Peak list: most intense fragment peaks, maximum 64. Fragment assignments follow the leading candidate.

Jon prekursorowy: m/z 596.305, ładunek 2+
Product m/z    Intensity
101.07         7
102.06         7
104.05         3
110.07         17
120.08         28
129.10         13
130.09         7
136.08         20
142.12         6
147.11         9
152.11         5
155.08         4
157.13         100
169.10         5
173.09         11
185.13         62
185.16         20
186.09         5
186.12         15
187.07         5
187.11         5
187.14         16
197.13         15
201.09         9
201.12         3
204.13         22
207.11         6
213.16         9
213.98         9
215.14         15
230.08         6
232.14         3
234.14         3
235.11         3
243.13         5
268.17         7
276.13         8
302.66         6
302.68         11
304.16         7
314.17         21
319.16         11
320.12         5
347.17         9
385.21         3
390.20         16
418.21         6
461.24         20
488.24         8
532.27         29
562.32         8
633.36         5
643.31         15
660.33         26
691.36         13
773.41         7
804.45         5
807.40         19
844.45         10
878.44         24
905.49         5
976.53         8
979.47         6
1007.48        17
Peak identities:
101.07,Q immonium
102.06,E immonium
120.08,F immonium
129.10,y1-H2O
130.09,y1-NH3
147.11,y1
157.13,a2
173.09,EA-CO internal
185.13,b2
186.12,y2-H2O
187.07,AN[Deamidated] internal
187.11,y2-NH3
201.09,EA internal
204.13,y2
215.14,LE-CO internal
243.13,LE internal
276.13,FQ internal
314.17,b3
319.16,y3
347.17,AFQ internal
385.21,b4
390.20,y4
418.21,AFQA internal
461.24,y5
532.27,b5
643.31,b6-NH3
660.33,b6
807.40,y8
878.44,y9
1007.48,y10
Shortlist:
- ALEAFQAAAN[Deamidated]GK, 0.99
Modifications: deamidation on N10 | Elemental formula: C52H82N14O18 | Explained intensity: 67% | Order taken from the database: A1-L2

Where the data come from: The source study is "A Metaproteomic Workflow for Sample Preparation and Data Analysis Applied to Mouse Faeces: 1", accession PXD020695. Methodological study of metaproteomics on mouse faeces, assessing sample preparation (with or without low speed centrifugation to remove debris) and data analysis strategies such as metagenome-derived versus single-organism databases and one- versus two-step searches. Metaproteome results are compared with metagenome taxonomy and function. Recorded for this sample: organism: mouse gut metagenome; material: faeces. Proteins were cut into peptides with trypsin. Fragmentation was carried out by HCD, with Q Exactive HF as the instrument.